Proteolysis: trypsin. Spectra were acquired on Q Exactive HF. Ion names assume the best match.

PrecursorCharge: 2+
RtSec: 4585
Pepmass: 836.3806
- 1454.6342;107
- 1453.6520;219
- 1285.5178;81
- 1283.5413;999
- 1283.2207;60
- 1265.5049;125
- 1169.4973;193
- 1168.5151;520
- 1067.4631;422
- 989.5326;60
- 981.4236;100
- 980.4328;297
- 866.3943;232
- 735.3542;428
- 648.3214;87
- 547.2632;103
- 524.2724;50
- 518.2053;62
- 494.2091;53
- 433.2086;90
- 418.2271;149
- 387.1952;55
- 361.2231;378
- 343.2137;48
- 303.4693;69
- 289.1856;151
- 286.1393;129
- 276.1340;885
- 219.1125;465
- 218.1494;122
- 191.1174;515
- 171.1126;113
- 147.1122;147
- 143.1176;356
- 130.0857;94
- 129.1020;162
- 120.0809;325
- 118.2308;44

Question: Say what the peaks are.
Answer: {"147.1122": "y1", "218.1494": "y2", "289.1856": "y3", "418.2271": "y4", "547.2632": "y5", "648.3214": "y6", "735.3542": "y7", "866.3943": "y8", "980.4328": "y9", "1067.4631": "y10", "1168.5151": "y11", "1283.5413": "y12", "1453.6520": "y14", "219.1125": "b2", "276.1340": "b3", "1454.6342": "b14", "129.1020": "y1-H2O", "130.0857": "y1-NH3", "191.1174": "a2", "143.1176": "internal GI-CO", "171.1126": "internal GI", "286.1393": "internal GID", "433.2086": "internal FGID", "120.0809": "Imm-F"}

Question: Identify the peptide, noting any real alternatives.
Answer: AFGIDTSNMSTEEAAK [firm, 99%]